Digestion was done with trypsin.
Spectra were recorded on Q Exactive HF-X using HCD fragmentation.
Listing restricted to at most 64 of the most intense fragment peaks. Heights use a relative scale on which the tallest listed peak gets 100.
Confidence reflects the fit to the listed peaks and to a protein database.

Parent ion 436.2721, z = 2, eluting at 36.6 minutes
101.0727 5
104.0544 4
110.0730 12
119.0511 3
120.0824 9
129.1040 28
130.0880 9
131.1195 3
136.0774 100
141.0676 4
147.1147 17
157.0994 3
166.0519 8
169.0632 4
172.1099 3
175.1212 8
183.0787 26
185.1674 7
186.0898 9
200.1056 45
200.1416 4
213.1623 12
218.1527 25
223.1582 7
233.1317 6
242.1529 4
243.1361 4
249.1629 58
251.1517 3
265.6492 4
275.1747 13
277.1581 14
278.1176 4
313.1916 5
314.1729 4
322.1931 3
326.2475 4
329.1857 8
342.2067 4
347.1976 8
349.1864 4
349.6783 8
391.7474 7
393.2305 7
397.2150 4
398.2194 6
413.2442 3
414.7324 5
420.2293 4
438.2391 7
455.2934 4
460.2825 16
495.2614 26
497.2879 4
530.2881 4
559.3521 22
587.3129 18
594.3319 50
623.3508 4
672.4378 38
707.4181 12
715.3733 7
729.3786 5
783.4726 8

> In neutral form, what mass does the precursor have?
Computed: 870.530 Da. Method: (m/z − 1.00728) × 2.

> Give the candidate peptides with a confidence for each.
- AQIVLEAK - very high

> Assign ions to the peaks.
[(101.07, "Imm-Q"), (129.10, "y1-H2O"), (130.09, "y1-NH3"), (147.11, "y1"), (172.11, "a2"), (183.08, "b2-NH3"), (200.11, "b2"), (200.14, "y2-H2O"), (218.15, "y2"), (313.19, "b3"), (314.17, "int(LEA)"), (326.25, "int(IVL)"), (329.19, "y3-H2O"), (342.21, "int(VLE)"), (347.20, "y3"), (391.75, "y7-H2O(2+)"), (413.24, "int(VLEA)"), (455.29, "int(IVLE)"), (460.28, "y4"), (559.35, "y5"), (672.44, "y6"), (707.42, "b7-H2O"), (783.47, "y7-NH3")]
Likely interfering peptide: YLVGYGAK, 2+, precursor 435.74. Ions: y3 275.17, b2 277.16, y4 438.24, y5 495.26, y6 594.33